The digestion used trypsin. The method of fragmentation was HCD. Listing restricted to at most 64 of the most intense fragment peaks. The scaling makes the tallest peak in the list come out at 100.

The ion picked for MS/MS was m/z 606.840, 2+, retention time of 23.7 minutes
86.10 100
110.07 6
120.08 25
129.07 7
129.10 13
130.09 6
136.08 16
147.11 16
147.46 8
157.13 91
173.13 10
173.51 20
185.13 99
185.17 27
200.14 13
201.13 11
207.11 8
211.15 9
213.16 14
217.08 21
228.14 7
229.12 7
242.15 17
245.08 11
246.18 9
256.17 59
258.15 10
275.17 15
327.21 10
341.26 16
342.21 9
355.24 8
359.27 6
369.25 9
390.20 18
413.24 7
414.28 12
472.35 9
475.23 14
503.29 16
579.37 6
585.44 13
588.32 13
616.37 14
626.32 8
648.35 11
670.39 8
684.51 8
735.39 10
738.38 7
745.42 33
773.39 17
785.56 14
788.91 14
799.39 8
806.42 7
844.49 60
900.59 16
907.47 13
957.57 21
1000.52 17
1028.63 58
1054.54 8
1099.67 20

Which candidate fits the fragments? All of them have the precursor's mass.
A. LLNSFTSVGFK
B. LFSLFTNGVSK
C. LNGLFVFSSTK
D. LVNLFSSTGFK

D (LVNLFSSTGFK). Matching the b and y ions to the spectrum gives 1 for A, 1 for B, 2 for C and 6 for D.

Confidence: confident
Peak annotations: immonium L/I (86.10) | immonium F (120.08) | y1-H2O (129.10) | y1-NH3 (130.09) | y1 (147.11) | a2 (185.17) | b2 (213.16) | b3 (327.21) | y6 (626.32) | y7 (773.39) | y9 (1000.52)
Probable co-eluting peptide: DETGLNHFTAFIENGR/3 at m/z 607.63, with b2 (245.08) | y4 (475.23) | y5 (588.32) | y6 (735.39) | y7 (806.42) | y8 (907.47) | y9 (1054.54)